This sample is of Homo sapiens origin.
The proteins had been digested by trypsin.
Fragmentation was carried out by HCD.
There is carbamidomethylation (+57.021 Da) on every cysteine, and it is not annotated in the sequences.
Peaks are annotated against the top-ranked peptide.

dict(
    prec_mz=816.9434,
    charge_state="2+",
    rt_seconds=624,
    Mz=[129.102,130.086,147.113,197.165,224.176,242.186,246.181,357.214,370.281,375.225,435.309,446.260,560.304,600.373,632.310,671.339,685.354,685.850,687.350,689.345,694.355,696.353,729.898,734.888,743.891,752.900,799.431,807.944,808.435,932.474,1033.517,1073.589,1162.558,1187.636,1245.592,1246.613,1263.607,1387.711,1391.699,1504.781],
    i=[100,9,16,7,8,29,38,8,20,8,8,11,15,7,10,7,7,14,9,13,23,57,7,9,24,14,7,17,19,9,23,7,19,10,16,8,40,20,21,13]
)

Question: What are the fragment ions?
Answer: y1 +K 147.11 | y2 +V 246.18 | y3 +E 375.23 | y4 +A 446.26 | y5 +N 560.30 | y6 +E 689.35 | y8 +DK 932.47 | y9 +T 1033.52 | y10 +E 1162.56 | y11 +T 1263.61 | y11++ 632.31 | y12 +K 1391.70 | y12++ 696.35 | y13 +L 1504.78 | y13++ 752.90 | b2 +KL 242.19 | b3 +K 370.28 | b5 +TE 600.37 | b9 1073.59 | b10 +N 1187.64 | b12 +AE 1387.71 | b12++ 694.36 | b13++ +V 743.89 | y1-H2O 129.10 | y1-NH3 130.09 | y3-H2O 357.21 | y6-H2O 671.34 | y11-H2O 1245.59 | y12-H2O++ 687.35 | b2-H2O 224.18 | b12-H2O++ 685.35 | b12-NH3++ 685.85 | b13-H2O++ 734.89 | parent-H2O++ 807.94 | parent-NH3++ 808.44

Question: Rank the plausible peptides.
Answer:
  KLKTETDKENAEVK: 99%

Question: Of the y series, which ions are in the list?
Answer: y1, y2, y3, y4, y5, y6, y8, y9, y10, y11, y12 and y13.